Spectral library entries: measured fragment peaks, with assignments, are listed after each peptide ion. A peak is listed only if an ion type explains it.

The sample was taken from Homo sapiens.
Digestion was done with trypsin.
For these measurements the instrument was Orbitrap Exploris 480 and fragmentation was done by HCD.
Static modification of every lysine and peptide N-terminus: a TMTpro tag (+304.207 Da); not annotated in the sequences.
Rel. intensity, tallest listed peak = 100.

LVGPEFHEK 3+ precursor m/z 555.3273
<pre>
110.071;100 = immonium H
120.080;45 = immonium F
155.081;5 = internal-GP
227.101;5 = internal-PE
257.138;5 = internal-FH-28
267.108;7 = internal-HE
284.123;5 = internal-GPE
285.133;11 = internal-FH
305.213;21 = cleaved tag
359.212;42 = y3(2+)
390.301;10 = a1
418.296;37 = b1
432.746;13 = y4(2+)
451.318;60 = y1
517.364;34 = b2
542.806;7 = b7(2+)
545.794;8 = y6(2+)
549.321;7 = prec-18(3+)
562.349;10 = y2-18
574.305;13 = y7(2+)
574.385;46 = b3
580.360;76 = y2
607.327;9 = b8(2+)
623.838;11 = y8(2+)
717.418;29 = y3
772.485;13 = a5
800.479;57 = b5
864.484;5 = y4
919.553;16 = a6
947.547;44 = b6
1147.599;12 = y7
1246.667;4 = y8
</pre>
Confidence in the match: near certain, 99%

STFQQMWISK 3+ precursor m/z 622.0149
<pre>
120.080;32 = immonium F
159.091;70 = immonium W
232.110;1 = internal-QM-28
257.123;7 = internal-QQ
260.105;2 = internal-QM
272.174;10 = internal-WI-28
276.132;5 = internal-FQ
290.130;5 = internal-MW-28
300.169;2 = internal-WI
305.212;4 = cleaved tag
318.125;5 = internal-MW
392.244;6 = b1
410.745;2 = y4-17(2+)
451.317;24 = y1
475.280;9 = b2-18
493.291;34 = b2
520.338;2 = y2-18
538.348;100 = y2
612.363;5 = a3
633.421;2 = y3-18
640.358;46 = b3
651.431;49 = y3
740.421;4 = a4
768.415;36 = b4
837.509;22 = y4
868.478;5 = a5
879.446;2 = b5-17
896.473;45 = b5
968.549;5 = y5
999.518;6 = a6
1010.486;3 = b6-17
1027.512;35 = b6
1213.589;2 = b7
</pre>
Confidence in the match: near certain, 99%

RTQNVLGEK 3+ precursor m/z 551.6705
<pre>
305.214;18 = cleaved tag
394.222;20 = b4-17(2+)
402.736;26 = b4(2+)
451.319;42 = y1
452.269;38 = b5(2+)
508.812;39 = b6(2+)
537.322;15 = b7(2+)
545.665;10 = prec-18(3+)
580.361;15 = y2
587.846;11 = y8-18(2+)
601.843;31 = b8(2+)
637.383;100 = y3
673.395;17 = b3-17
750.468;51 = y4
787.437;41 = b4-17
804.463;12 = b4
849.535;8 = y5
875.536;24 = a5
886.506;19 = b5-17
903.531;17 = b5
988.621;21 = a6
1016.616;27 = b6
1073.638;10 = b7
1174.686;17 = a8
1202.679;24 = b8
</pre>
Confidence in the match: near certain, 99%

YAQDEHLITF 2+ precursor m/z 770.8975
<pre>
110.071;35 = immonium H
120.081;2 = immonium F
136.076;2 = immonium Y
215.139;1 = internal-IT
245.077;1 = internal-DE
249.098;1 = internal-EH-18
251.150;2 = internal-HL
267.109;3 = internal-EH
267.134;3 = y2
305.214;2 = cleaved tag
380.193;2 = internal-EHL
468.278;3 = b1
501.752;2 = y8(2+)
515.750;3 = b6-18(2+)
524.755;100 = b6(2+)
539.314;2 = b2
581.297;42 = b7(2+)
630.362;1 = y5
637.839;12 = b8(2+)
667.373;3 = b3
679.357;9 = b9-18(2+)
688.360;4 = b9(2+)
761.898;2 = prec-18(2+)
782.400;14 = b4
883.445;2 = a5
911.443;38 = b5
1020.505;1 = a6
1048.501;4 = b6
1161.585;1 = b7
</pre>
Confidence in the match: near certain, 99%

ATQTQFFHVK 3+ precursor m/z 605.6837
<pre>
110.071;98 = immonium H
120.081;75 = immonium F
305.215;23 = cleaved tag
344.228;39 = y3(2+)
376.252;17 = b1
451.321;100 = y1
477.300;15 = b2
550.389;79 = y2
633.335;11 = b8(2+)
687.448;47 = y3
706.406;20 = b4
834.463;36 = b5
834.519;12 = y4
981.528;22 = b6
982.528;27 = b6 isotope
1128.602;18 = b7
</pre>
Confidence in the match: near certain, 99%